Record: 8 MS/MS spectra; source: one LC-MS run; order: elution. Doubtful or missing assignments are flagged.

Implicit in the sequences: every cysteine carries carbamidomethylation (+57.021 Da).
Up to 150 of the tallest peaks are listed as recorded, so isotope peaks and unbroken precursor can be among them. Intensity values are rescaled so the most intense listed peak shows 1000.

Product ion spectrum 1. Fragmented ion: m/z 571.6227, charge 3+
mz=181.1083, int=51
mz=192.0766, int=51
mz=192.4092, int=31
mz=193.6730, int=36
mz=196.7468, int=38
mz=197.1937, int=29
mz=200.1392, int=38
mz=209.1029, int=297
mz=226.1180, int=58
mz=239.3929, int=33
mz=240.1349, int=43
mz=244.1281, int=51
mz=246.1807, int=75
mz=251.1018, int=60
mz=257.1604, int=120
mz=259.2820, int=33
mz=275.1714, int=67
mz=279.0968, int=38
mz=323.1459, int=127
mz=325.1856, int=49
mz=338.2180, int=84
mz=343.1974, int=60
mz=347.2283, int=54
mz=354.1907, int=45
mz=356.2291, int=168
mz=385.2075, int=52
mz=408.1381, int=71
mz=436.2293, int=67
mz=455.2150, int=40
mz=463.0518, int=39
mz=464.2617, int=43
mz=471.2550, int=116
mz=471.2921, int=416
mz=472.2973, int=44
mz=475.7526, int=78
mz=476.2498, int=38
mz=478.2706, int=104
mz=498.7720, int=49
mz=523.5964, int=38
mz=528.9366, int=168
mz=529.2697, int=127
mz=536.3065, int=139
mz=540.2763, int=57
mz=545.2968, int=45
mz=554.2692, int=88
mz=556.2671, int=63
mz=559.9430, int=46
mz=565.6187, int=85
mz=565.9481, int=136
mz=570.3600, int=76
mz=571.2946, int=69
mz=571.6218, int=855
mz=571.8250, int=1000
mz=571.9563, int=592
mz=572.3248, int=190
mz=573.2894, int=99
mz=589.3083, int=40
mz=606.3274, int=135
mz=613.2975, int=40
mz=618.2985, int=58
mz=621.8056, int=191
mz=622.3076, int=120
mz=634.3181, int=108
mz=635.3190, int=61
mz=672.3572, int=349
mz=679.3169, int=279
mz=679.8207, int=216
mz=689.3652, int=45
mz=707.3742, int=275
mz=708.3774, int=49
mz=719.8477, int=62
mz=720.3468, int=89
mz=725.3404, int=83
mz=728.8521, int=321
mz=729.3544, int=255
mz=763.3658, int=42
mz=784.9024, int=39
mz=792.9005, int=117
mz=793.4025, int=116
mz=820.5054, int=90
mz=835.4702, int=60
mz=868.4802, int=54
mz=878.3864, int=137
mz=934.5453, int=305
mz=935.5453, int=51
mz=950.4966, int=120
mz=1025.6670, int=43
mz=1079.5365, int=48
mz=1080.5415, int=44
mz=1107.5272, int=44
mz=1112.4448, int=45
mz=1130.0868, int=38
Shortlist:
#1 GAKVDYEDKTQMTVK - near certain, 99%
Precursor error: +0.7 ppm; Cleavages seen: 12 of 14; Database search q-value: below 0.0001; From protein: alpha-glucosidase (CTHT_0064960, G0SG42); Observed mass: 1711.846 Da
Peaks accounted for:
- internal AK, 200.1392
- b3-NH3, 240.1349
- internal DK, 244.1281
- y2, 246.1807
- internal DY-CO, 251.1018
- b3, 257.1604
- internal DY, 279.0968
- b4-H2O, 338.2180
- internal KVD, 343.1974
- y3, 347.2283
- y6(2+), 354.1907
- b4, 356.2291
- internal DYE, 408.1381
- b5, 471.2550
- y8(2+), 475.7526
- y8(2+)+i, 476.2498
- y4, 478.2706
- y13(3+), 528.9366
- y13(3+)+i, 529.2697
- y9(2+), 540.2763
- b10(2+), 554.2692
- prec-H2O(3+), 565.6187
- prec-NH3(3+), 565.9481
- prec(3+), 571.6218
- prec(3+)+i, 571.9563
- y5, 606.3274
- y10-NH3(2+), 613.2975
- b11(2+), 618.2985
- y10(2+), 621.8056
- y10(2+)+i, 622.3076
- b6, 634.3181
- b6+i, 635.3190
- y11(2+), 679.3169
- y11(2+)+i, 679.8207
- y6-H2O, 689.3652
- y6, 707.3742
- y6+i, 708.3774
- y12-H2O(2+), 719.8477
- y12-H2O(2+)+i, 720.3468
- b13-H2O(2+), 725.3404
- y12(2+), 728.8521
- y12(2+)+i, 729.3544
- b7, 763.3658
- y13(2+), 792.9005
- y13(2+)+i, 793.4025
- y7, 835.4702
- b8, 878.3864
- y8, 950.4966
- y9, 1079.5365
- y9+i, 1080.5415
- b10, 1107.5272

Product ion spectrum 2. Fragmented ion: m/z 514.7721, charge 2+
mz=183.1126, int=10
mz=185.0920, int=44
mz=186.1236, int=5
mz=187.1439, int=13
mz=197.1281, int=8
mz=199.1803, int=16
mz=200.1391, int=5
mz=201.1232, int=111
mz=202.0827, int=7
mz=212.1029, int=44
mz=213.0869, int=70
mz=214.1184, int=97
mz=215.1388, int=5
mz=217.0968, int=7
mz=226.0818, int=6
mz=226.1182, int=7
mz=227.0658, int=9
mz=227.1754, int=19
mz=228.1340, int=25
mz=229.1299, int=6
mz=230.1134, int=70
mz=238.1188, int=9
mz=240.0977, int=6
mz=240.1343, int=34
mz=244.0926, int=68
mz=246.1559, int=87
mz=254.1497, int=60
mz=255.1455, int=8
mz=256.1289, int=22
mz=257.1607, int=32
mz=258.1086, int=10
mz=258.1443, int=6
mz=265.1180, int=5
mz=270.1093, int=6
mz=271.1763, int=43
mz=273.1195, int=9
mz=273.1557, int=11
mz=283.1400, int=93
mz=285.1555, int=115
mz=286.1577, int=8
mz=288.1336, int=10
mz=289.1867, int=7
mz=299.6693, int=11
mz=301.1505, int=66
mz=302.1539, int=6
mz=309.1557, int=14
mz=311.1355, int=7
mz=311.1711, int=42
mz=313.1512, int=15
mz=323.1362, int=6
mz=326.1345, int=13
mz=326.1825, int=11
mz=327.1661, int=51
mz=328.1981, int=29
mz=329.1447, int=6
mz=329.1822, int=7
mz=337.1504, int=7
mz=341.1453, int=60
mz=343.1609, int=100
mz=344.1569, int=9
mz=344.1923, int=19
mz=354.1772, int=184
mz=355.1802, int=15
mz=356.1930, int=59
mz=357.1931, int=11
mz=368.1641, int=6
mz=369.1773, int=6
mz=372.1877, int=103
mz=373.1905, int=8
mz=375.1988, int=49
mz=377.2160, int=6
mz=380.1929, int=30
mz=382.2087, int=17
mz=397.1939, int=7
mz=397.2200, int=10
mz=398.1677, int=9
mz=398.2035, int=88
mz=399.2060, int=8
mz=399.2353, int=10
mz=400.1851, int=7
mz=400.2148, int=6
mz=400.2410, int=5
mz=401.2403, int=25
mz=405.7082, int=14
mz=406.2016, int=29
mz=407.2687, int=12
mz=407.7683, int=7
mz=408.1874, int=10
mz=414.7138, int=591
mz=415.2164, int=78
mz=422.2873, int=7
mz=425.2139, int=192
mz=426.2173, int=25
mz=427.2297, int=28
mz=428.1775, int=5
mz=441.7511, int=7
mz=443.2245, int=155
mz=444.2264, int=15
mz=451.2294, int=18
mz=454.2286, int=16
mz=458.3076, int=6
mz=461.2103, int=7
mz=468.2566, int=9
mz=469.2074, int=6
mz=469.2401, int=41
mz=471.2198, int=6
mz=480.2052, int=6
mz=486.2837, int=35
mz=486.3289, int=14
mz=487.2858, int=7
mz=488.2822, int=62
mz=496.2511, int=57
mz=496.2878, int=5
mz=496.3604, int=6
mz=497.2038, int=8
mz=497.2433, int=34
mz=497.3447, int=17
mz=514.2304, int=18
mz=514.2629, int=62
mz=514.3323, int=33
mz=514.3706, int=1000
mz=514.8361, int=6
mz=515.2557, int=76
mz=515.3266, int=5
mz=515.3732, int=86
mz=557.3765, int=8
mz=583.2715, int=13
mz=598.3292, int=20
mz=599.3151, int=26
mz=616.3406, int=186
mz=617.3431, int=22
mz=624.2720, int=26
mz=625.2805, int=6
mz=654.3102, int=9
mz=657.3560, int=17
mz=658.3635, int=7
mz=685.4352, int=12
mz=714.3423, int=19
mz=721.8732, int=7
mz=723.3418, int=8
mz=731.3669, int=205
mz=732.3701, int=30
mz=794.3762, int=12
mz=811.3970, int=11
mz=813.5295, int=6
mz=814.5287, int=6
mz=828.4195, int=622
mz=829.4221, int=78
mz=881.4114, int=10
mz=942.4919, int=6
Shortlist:
#1 TVPDQLEAR - near certain, 99%
Precursor error: -0.2 ppm; Cleavages seen: 6 of 8; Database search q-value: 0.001; From protein: Exocyst complex component Sec8 (CTHT_0061930, G0SE01); Observed mass: 1027.530 Da
Peaks accounted for:
- b2-H2O, 183.1126
- internal PD-CO, 185.0920
- internal VP, 197.1281
- b2, 201.1232
- internal PD, 213.0869
- y2-NH3, 229.1299
- internal DQ, 244.0926
- y2, 246.1559
- y5-H2O(2+), 299.6693
- internal PDQ, 341.1453
- y3, 375.1988
- y7-H2O(2+), 405.7082
- y7-NH3(2+), 406.2016
- y7(2+), 414.7138
- y7(2+)+i, 415.2164
- internal PDQL, 454.2286
- y4, 488.2822
- internal PDQLE, 583.2715
- y5-H2O, 598.3292
- y5-NH3, 599.3151
- y5, 616.3406
- y5+i, 617.3431
- internal PDQLEA, 654.3102
- y6-NH3, 714.3423
- y6, 731.3669
- y6+i, 732.3701
- y7-NH3, 811.3970
- y7, 828.4195
- y7+i, 829.4221

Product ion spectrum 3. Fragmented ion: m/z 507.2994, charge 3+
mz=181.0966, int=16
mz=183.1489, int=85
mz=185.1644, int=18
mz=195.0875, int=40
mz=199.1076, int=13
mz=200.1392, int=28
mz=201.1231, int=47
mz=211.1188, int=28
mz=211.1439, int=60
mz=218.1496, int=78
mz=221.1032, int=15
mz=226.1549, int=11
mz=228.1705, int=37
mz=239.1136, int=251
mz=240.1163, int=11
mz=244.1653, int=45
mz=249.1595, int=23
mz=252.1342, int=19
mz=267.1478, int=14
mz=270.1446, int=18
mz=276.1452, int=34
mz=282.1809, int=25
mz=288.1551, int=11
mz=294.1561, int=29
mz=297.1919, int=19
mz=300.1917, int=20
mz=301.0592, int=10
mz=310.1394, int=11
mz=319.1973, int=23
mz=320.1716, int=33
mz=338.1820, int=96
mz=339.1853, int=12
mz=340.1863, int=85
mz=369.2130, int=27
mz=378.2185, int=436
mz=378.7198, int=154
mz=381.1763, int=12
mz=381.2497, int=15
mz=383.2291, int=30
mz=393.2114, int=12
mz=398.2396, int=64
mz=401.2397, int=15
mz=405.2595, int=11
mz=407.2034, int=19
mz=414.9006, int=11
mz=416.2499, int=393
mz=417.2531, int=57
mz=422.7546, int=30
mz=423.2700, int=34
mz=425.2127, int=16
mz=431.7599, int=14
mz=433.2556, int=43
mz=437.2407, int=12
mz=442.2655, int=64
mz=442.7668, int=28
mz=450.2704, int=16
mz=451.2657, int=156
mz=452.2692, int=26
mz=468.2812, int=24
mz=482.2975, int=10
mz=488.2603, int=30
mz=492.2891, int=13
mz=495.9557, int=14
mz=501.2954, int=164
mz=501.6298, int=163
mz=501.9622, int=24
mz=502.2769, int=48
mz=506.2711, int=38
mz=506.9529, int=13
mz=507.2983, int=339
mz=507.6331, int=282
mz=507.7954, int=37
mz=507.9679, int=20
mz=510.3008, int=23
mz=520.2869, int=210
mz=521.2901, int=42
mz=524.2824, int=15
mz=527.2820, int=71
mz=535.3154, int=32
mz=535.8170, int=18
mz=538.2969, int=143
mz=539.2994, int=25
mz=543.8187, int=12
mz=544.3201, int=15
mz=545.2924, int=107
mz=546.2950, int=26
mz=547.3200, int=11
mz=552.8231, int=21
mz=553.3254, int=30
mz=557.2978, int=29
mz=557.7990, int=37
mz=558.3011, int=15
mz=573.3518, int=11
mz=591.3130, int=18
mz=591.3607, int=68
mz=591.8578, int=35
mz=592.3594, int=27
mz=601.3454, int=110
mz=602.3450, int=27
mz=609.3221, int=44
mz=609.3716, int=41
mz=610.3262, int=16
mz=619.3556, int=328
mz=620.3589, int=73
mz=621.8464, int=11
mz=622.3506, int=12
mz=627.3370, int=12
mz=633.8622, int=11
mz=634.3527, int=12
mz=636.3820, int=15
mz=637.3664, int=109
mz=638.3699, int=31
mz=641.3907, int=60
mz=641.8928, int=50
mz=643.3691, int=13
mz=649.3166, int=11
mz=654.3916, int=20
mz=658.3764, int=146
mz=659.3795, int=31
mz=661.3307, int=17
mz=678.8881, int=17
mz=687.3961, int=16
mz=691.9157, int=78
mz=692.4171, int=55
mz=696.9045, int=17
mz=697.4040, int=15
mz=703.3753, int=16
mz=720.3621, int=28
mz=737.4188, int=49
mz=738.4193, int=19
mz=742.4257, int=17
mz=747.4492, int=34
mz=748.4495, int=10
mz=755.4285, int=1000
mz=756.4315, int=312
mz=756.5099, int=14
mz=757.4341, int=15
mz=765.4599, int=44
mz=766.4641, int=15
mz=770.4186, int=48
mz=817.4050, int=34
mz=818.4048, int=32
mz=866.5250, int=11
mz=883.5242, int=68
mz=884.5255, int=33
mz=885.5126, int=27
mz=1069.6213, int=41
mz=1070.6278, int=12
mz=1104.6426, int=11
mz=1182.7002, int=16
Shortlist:
#1 HTVISVKPLEPTAK - near certain, 99%
Precursor error: -0.4 ppm; Cleavages seen: 13 of 13; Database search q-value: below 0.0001; From protein: NADPH--cytochrome P450 reductase (cprA, G0S5R5); Observed mass: 1518.876 Da
Peaks accounted for:
- internal PT-H2O, 181.0966
- internal PL-CO, 183.1489
- internal PT, 199.1076
- y2-H2O, 200.1392
- y2-NH3, 201.1231
- a2, 211.1188
- internal PL, 211.1439
- y2, 218.1496
- b2-H2O, 221.1032
- internal KP, 226.1549
- internal VK, 228.1705
- b2, 239.1136
- b2+i, 240.1163
- internal PTA-H2O, 252.1342
- internal PTA, 270.1446
- internal VIS-H2O, 282.1809
- internal VIS, 300.1917
- y3, 319.1973
- b3-H2O, 320.1716
- b3, 338.1820
- b3+i, 339.1853
- internal PLE, 340.1863
- y7-H2O(2+), 369.2130
- y7(2+), 378.2185
- y7(2+)+i, 378.7198
- y4-H2O, 398.2396
- internal TVIS, 401.2397
- y4, 416.2499
- y4+i, 417.2531
- b8-H2O(2+), 422.7546
- a4, 423.2700
- b8(2+), 431.7599
- b4-H2O, 433.2556
- internal PLEP, 437.2407
- y8(2+), 442.2655
- y8(2+)+i, 442.7668
- b4, 451.2657
- b4+i, 452.2692
- internal KPLE, 468.2812
- prec-H2O(3+), 501.2954
- prec-H2O(3+)+i, 501.6298
- prec-H2O(3+)+2i, 501.9622
- prec(3+), 507.2983
- prec(3+)+i, 507.6331
- prec(3+)+2i, 507.9679
- a5, 510.3008
- b5-H2O, 520.2869
- b5-H2O+i, 521.2901
- y5-H2O, 527.2820
- y10(2+), 535.3154
- y10(2+)+i, 535.8170
- b5, 538.2969
- b5+i, 539.2994
- b10-H2O(2+), 543.8187
- b10-H2O(2+)+i, 544.3201
- y5, 545.2924
- y5+i, 546.2950
- b10(2+), 552.8231
- b11(2+), 601.3454
- internal PLEPTA, 609.3221
- a6, 609.3716
- internal PLEPTA+i, 610.3262
- b6-H2O, 619.3556
- b6-H2O+i, 620.3589
- b6, 637.3664
- b6+i, 638.3699
- y12(2+), 641.3907
- y12(2+)+i, 641.8928
- y6, 658.3764
- y6+i, 659.3795
- b13(2+), 687.3961
- y13(2+), 691.9157
- y13(2+)+i, 692.4171
- y7-H2O, 737.4188
- y7-H2O+i, 738.4193
- b7-H2O, 747.4492
- b7-H2O+i, 748.4495
- y7, 755.4285
- y7+i, 756.4315
- y7+2i, 757.4341
- b7, 765.4599
- b7+i, 766.4641
- y8, 883.5242
- y8+i, 884.5255
- y10, 1069.6213
- y10+i, 1070.6278
- b10, 1104.6426
- y11, 1182.7002

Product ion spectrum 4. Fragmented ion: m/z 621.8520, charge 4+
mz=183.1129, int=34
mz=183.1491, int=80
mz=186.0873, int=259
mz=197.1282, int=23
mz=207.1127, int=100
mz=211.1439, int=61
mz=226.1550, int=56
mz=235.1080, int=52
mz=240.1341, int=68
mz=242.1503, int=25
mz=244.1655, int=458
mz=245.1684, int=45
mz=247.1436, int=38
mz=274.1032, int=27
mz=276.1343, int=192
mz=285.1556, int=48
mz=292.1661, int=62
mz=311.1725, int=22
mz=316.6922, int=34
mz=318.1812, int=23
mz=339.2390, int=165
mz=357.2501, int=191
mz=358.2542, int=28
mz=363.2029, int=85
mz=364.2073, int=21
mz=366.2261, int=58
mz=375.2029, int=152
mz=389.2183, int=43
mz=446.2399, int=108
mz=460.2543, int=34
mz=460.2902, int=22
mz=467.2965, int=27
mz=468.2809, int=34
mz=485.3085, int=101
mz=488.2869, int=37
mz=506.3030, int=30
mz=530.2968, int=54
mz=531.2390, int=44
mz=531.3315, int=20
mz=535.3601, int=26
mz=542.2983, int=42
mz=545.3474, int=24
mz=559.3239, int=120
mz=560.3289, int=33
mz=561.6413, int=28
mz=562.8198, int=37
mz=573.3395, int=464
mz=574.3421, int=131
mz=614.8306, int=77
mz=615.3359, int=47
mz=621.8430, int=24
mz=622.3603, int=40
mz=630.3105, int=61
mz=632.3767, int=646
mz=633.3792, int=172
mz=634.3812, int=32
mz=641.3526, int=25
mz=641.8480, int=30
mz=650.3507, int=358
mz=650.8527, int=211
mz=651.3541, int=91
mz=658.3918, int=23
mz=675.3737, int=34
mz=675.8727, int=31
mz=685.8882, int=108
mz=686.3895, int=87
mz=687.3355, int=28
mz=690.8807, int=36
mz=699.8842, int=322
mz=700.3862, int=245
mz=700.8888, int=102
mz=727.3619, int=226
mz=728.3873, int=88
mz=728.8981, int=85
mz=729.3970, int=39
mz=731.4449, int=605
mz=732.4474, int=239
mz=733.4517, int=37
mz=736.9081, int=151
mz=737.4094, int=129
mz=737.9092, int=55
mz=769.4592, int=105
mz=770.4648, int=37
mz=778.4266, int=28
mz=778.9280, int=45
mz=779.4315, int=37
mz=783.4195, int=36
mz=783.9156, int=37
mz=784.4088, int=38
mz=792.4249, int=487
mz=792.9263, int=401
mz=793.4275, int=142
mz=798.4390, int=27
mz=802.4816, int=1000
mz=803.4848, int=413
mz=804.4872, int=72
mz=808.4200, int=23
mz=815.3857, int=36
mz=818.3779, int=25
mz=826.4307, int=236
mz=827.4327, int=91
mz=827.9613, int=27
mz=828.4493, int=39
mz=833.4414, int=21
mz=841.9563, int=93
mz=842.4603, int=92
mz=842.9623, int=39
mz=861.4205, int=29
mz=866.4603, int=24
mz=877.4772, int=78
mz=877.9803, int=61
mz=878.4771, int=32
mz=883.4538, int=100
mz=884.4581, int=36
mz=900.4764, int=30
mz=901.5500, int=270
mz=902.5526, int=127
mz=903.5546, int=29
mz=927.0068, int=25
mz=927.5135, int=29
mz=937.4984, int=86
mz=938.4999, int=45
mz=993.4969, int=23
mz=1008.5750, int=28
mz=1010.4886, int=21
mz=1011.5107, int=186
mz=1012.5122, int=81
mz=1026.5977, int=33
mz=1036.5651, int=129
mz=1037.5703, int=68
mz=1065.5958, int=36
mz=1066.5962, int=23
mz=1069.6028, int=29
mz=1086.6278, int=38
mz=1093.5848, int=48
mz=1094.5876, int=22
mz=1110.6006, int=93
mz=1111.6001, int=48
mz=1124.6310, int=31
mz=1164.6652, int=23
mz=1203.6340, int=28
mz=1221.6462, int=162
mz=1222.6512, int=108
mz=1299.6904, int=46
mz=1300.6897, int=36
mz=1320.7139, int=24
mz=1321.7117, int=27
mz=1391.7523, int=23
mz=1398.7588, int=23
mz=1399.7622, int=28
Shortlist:
#1 AYKPIPVKESDAVGQVAVFQLPK - near certain, 99%
Precursor error: +0.0 ppm; Cleavages seen: 16 of 22; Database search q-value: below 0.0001; From protein: Putative carbohydrate binding protein (CTHT_0054770, G0SBU0); Observed mass: 2483.379 Da
Peaks accounted for:
- internal PI-CO, 183.1491
- internal GQ, 186.0873
- internal PV, 197.1282
- a2, 207.1127
- internal PI, 211.1439
- y2-H2O, 226.1550
- b2, 235.1080
- internal QL, 242.1503
- y2, 244.1655
- y2+i, 245.1684
- internal VF, 247.1436
- internal SDA, 274.1032
- internal FQ, 276.1343
- internal VGQ, 285.1556
- internal YK, 292.1661
- y5(2+), 316.6922
- internal AVF, 318.1812
- y3-H2O, 339.2390
- y3, 357.2501
- y3+i, 358.2542
- b3, 363.2029
- b3+i, 364.2073
- y6(2+), 366.2261
- internal VFQ, 375.2029
- internal YKP, 389.2183
- internal AVFQ, 446.2399
- b4, 460.2543
- y4-H2O, 467.2965
- y4-NH3, 468.2809
- y4, 485.3085
- internal VFQL, 488.2869
- internal PIPVK, 535.3601
- a5, 545.3474
- b16(3+), 561.6413
- b5, 573.3395
- b5+i, 574.3421
- b11(2+), 614.8306
- b11(2+)+i, 615.3359
- y5, 632.3767
- y5+i, 633.3792
- y5+2i, 634.3812
- b12(2+), 650.3507
- b12(2+)+i, 650.8527
- b12(2+)+2i, 651.3541
- b13-H2O(2+), 690.8807
- b13(2+), 699.8842
- b13(2+)+i, 700.3862
- b13(2+)+2i, 700.8888
- y6, 731.4449
- y6+i, 732.4474
- y6+2i, 733.4517
- b7, 769.4592
- b7+i, 770.4648
- b15-H2O(2+), 783.4195
- b15-H2O(2+)+i, 783.9156
- b15(2+), 792.4249
- b15(2+)+i, 792.9263
- b15(2+)+2i, 793.4275
- y7, 802.4816
- y7+i, 803.4848
- y7+2i, 804.4872
- b16-NH3(2+), 833.4414
- b16(2+), 841.9563
- b16(2+)+i, 842.4603
- b16(2+)+2i, 842.9623
- b17(2+), 877.4772
- b17(2+)+i, 877.9803
- b17(2+)+2i, 878.4771
- y8, 901.5500
- y8+i, 902.5526
- y8+2i, 903.5546
- b18(2+), 927.0068
- b18(2+)+i, 927.5135
- b9, 1026.5977
- y10-NH3, 1069.6028
- y10, 1086.6278
- b12, 1299.6904
- b12+i, 1300.6897
- b13, 1398.7588
- b13+i, 1399.7622

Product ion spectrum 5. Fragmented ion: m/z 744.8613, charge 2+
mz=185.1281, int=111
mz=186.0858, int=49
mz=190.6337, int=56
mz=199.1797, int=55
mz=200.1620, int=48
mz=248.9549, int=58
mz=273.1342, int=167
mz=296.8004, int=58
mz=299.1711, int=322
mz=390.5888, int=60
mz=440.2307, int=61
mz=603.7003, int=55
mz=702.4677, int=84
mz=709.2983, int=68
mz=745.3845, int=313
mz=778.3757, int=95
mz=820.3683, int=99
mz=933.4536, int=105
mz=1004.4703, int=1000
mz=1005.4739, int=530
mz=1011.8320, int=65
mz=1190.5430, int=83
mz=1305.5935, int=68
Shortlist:
#1 IANWPEMTEIER - very likely, 90%
Precursor error: +0.1 ppm; Cleavages seen: 4 of 11; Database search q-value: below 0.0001; From protein: Uncharacterized protein (CTHT_0007020, G0RYK5); Observed mass: 1487.708 Da
Peaks accounted for:
- b2, 185.1281
- internal AN, 186.0858
- b3, 299.1711
- y6, 778.3757
- y8, 1004.4703
- y8+i, 1005.4739
- y9, 1190.5430

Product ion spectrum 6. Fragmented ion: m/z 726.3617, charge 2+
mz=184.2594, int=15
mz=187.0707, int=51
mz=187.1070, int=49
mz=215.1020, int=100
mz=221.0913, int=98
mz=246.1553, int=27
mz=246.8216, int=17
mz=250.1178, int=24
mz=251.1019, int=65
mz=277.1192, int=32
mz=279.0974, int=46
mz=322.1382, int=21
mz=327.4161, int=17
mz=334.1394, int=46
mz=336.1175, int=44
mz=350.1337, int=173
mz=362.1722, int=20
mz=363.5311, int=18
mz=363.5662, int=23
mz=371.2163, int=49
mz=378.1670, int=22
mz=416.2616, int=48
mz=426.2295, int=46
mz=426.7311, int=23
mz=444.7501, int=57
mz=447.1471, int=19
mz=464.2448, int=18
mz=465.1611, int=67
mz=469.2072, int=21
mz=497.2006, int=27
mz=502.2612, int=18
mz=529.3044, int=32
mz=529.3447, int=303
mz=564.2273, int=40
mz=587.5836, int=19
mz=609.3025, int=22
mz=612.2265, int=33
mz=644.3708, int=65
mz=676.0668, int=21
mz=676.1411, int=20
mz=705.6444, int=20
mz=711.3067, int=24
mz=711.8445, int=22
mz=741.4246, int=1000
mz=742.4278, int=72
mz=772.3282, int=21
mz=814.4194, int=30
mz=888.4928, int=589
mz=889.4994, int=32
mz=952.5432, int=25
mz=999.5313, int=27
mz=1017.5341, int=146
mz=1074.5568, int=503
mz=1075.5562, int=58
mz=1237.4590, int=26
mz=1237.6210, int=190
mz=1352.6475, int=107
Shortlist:
#1 VDYGEFPDLGLAR - near certain, 99%
Precursor error: -0.3 ppm; Cleavages seen: 10 of 12; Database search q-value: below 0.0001; From protein: Dynamin-like GTPase MGM1, mitochondrial (MGM1, G0SGC7); Observed mass: 1450.709 Da
Peaks accounted for:
- internal GE, 187.0707
- a2, 187.1070
- b2, 215.1020
- internal YG, 221.0913
- y2, 246.1553
- internal DY-CO, 251.1019
- internal EF, 277.1192
- internal DY, 279.0974
- internal GEF, 334.1394
- internal DYG, 336.1175
- internal YGE, 350.1337
- y7(2+), 371.2163
- b3, 378.1670
- y4, 416.2616
- y8(2+), 444.7501
- internal DYGE, 465.1611
- internal YGEF, 497.2006
- y5, 529.3447
- b5, 564.2273
- y6, 644.3708
- y7, 741.4246
- y7+i, 742.4278
- y8, 888.4928
- y8+i, 889.4994
- y9-H2O, 999.5313
- y9, 1017.5341
- y10, 1074.5568
- y10+i, 1075.5562
- y11, 1237.6210
- y12, 1352.6475

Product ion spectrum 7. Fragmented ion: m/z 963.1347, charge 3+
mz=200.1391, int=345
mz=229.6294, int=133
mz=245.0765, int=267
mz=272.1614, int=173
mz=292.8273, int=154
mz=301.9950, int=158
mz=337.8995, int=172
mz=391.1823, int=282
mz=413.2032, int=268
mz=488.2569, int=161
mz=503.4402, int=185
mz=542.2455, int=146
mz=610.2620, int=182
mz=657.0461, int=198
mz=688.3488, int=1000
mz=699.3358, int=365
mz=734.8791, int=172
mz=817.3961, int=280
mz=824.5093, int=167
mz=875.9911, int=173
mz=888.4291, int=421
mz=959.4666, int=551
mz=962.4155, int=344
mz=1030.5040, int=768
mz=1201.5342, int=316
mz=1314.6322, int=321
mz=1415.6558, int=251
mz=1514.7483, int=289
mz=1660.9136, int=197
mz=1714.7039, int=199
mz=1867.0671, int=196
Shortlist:
#1 NIEEARPFEDLTVDEVAAAEPSIDEK - very likely, 90%
Precursor error: +1.8 ppm; Cleavages seen: 8 of 25; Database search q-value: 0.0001; From protein: ATP synthase subunit d, mitochondrial (CTHT_0014470, G0S1Q8); Observed mass: 2886.382 Da
Peaks accounted for:
- a2, 200.1391
- internal ED, 245.0765
- y3, 391.1823
- internal PSID, 413.2032
- internal PSIDE, 542.2455
- y6, 688.3488
- b12-H2O(2+), 699.3358
- y7, 817.3961
- y8, 888.4291
- y9, 959.4666
- y10, 1030.5040
- b11, 1314.6322
- b13, 1514.7483

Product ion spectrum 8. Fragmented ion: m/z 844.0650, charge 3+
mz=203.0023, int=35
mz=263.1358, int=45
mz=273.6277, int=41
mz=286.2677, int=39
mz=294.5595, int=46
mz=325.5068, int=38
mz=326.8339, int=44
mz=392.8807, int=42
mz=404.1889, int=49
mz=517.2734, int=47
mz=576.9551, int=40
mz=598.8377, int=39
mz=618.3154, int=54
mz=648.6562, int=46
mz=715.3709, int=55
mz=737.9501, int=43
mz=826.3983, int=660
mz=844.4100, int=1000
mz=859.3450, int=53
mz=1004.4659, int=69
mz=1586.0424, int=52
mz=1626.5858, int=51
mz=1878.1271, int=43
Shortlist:
#1 LGAPMPDEMGTIDVVETQEIGGDR - toss-up, 60%
Observed mass: 2529.173 Da
Peaks accounted for:
- y4, 404.1889
- y5, 517.2734
- y9, 1004.4659

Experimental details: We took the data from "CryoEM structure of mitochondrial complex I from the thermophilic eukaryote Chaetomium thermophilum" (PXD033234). Sampled organism(s): Thermochaetoides thermophila. Recorded for this sample: material: purified mitochondrial complex I. Protein digestion was performed with trypsin. Spectra were recorded on Orbitrap Fusion Lumos using HCD fragmentation.